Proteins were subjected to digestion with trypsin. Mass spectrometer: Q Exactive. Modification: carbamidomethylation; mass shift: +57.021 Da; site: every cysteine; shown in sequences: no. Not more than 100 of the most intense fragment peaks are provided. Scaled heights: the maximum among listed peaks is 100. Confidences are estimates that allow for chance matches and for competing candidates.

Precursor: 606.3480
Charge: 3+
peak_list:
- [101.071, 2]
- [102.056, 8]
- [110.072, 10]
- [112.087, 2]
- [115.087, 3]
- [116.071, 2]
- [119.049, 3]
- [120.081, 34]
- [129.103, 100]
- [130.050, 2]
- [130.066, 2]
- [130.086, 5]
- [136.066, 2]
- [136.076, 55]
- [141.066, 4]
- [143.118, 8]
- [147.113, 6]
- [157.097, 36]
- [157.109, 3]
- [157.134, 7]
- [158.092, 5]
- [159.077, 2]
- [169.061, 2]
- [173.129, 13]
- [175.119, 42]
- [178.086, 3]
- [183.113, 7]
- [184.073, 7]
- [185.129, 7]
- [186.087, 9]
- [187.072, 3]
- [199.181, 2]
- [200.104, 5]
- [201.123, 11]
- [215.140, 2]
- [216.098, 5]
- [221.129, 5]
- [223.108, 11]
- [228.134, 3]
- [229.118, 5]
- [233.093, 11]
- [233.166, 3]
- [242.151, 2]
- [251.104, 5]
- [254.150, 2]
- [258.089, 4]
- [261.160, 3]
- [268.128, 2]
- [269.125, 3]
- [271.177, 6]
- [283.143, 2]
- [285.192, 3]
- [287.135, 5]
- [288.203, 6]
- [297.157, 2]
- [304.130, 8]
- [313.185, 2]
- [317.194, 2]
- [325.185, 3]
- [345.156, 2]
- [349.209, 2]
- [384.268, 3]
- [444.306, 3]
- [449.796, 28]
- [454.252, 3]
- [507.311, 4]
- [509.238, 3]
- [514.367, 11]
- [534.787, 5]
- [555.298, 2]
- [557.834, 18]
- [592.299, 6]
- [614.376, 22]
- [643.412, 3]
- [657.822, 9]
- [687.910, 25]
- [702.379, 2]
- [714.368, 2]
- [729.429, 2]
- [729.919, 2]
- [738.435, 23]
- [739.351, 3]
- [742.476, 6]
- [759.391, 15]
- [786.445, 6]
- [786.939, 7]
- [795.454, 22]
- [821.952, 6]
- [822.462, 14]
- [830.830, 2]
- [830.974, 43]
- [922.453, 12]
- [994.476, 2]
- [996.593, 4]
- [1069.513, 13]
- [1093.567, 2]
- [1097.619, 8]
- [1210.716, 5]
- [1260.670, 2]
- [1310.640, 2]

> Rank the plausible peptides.
GVANTFLTDRVELLLR, confident

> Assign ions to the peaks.
129.103 [a(2)] | 830.974 [y(14)^2+] | 175.119 [y(1)] | 157.097 [b(2)] | 120.081 [Imm-F] | 449.796 [y(7)^2+] | 687.910 [y(11)^2+] | 738.435 [y(12)^2+] | 795.454 [y(13)^2+] | 614.376 [y(10)^2+] | 557.834 [y(9)^2+] | 822.462 [y(14)-17^2+] | 201.123 [internal VE-28] | 514.367 [y(4)] | 186.087 [internal AN] | 1097.619 [y(9)-17] | 102.056 [Imm-E] | 786.939 [y(13)-17^2+] | 271.177 [y(2)-17] | 742.476 [y(6)] | 821.952 [b(15)^2+] | 786.445 [y(13)-18^2+] | 288.203 [y(2)] | 287.135 [internal ANT] | 158.092 [y(1)-17] | 216.098 [internal NT] | 1210.716 [y(10)-17] | 229.118 [internal VE] | 507.311 [y(8)^2+] | 996.593 [y(8)-17] | 228.134 [b(3)] | 643.412 [y(5)] | 157.109 [y(1)-18] | 233.166 [internal FL-28] | 269.125 [internal ANT-18] | 261.160 [internal FL] | 112.087 [Imm-R-17] | 729.919 [y(12)-17^2+] | 215.140 [internal LT] | 729.429 [y(12)-18^2+]

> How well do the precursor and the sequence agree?
Calculation gives m/z 606.3475, hence an error of +0.8 ppm.

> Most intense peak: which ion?
That's a(2) at m/z 129.103, in other words the first 2 residues (GV), charge 1+, minus CO.

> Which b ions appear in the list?
b2, b3 and b15.